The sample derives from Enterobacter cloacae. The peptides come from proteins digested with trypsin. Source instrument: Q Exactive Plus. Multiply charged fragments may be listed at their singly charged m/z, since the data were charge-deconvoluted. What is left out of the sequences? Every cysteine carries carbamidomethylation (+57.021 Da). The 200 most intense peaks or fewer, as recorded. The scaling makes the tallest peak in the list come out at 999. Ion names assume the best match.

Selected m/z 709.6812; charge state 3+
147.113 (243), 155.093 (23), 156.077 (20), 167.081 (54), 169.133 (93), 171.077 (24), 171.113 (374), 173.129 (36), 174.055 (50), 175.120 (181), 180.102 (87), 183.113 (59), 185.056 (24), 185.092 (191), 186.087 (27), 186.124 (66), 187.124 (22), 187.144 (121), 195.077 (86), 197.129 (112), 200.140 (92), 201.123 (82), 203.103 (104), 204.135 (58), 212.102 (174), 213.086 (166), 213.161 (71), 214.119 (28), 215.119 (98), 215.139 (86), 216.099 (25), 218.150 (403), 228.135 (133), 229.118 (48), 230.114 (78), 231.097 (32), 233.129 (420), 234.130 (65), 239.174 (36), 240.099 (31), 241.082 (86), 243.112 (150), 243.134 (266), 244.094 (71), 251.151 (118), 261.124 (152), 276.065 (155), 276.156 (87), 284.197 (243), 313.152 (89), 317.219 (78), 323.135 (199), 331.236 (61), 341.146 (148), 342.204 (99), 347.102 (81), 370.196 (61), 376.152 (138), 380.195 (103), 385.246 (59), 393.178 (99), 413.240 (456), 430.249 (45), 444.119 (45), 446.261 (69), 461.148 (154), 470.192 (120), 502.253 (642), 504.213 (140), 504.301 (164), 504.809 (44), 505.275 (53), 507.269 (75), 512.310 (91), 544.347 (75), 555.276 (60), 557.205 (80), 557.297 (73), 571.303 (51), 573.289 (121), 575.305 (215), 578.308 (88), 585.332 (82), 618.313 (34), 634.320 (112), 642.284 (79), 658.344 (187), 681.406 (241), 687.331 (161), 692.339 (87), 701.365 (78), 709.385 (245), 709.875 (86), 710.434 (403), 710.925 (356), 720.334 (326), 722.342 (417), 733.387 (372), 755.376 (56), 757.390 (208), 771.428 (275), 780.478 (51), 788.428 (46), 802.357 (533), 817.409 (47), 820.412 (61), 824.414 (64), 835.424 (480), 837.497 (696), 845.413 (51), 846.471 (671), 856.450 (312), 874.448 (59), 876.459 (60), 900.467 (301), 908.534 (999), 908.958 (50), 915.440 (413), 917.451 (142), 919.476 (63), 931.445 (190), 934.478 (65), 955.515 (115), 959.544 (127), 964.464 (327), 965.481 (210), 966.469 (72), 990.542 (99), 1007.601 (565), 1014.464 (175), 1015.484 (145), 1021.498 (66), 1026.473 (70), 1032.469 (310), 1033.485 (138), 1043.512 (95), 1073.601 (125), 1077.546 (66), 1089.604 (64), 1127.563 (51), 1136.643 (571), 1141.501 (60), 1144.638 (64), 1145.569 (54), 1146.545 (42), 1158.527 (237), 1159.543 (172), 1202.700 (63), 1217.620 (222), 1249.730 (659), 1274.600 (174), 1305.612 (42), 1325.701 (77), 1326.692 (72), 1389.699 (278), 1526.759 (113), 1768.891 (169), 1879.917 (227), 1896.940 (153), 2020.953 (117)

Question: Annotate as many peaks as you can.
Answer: 147.113 y1 +K; 218.150 y2 +A; 317.219 y3 +V; 446.261 y4 +E; 575.305 y5 +E; 722.342 y6 +M(+15.99); 835.424 y7 +L; 964.464 y8 +E; 1077.546 y9 +L; 1389.699 y12 +PNT; 1526.759 y13 +H; 1768.891 y15 +EL; 1896.940 y16 +Q; 231.097 b2 +ET; 200.140 y2-H2O; 201.123 y2-NH3; 215.119 y4-NH3++; 557.297 y5-H2O; 658.344 y6-CH4SO; 771.428 y7-CH4SO; 817.409 y7-H2O; 900.467 y8-CH4SO; 1325.701 y12-CH4SO; 1879.917 y16-NH3; 213.086 b2-H2O; 341.146 b3-H2O; 470.192 b4-H2O; 720.334 b6-H2O; 1032.469 b9-H2O; 1145.569 b10-H2O; 1146.545 b10-NH3; 573.289 b10-H2O++; 1274.600 b11-H2O; 203.103 a2; 313.152 internal PNT; 380.195 internal ELH; 555.276 internal PNTLE

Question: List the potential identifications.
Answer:
* ETQELHPNTLELM(+15.99)EEVAK: confident, 99%

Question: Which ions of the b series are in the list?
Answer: b2.